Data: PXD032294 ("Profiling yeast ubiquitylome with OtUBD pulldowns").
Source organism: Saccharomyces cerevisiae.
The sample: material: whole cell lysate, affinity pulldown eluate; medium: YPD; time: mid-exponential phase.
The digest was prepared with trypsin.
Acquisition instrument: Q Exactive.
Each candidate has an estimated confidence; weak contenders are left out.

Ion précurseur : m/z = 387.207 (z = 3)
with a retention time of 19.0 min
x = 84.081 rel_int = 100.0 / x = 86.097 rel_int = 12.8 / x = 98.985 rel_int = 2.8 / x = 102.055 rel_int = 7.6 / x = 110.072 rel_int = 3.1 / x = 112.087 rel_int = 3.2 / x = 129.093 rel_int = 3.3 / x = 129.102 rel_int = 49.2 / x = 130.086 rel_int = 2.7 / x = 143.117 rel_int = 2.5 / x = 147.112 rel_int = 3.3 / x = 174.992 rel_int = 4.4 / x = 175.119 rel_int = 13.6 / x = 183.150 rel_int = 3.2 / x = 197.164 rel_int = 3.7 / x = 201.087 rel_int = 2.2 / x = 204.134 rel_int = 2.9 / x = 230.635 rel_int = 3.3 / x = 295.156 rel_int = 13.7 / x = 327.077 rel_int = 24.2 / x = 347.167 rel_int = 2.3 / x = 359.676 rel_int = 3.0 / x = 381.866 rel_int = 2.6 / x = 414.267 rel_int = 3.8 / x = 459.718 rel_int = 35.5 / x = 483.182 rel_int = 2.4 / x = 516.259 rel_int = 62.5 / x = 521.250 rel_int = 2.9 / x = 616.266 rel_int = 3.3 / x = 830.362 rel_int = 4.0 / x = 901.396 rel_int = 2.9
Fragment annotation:
* 175.119 = y1 +R
* 230.635 = y3(2+) +RE
* 295.156 = y4(2+) +E
* 359.676 = y5(2+) +E
* 459.718 = y7(2+) +AE
* 516.259 = y8(2+) +L
* 830.362 = y6-17
* 901.396 = y7-17
* 84.081 = K-17 immonium
* 86.097 = L/I immonium
* 102.055 = E immonium
* 112.087 = R-17 immonium
Candidate sequences:
  KLAEEERER (secure)
Mods: none
Intensity explained: 68%
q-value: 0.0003
From protein: UBX domain-containing protein 7 (UBX7, P38349)
Species: Saccharomyces cerevisiae
Observed mass: 1158.599 Da
Order not fixed by the main ion series: A3-E4, R7-E8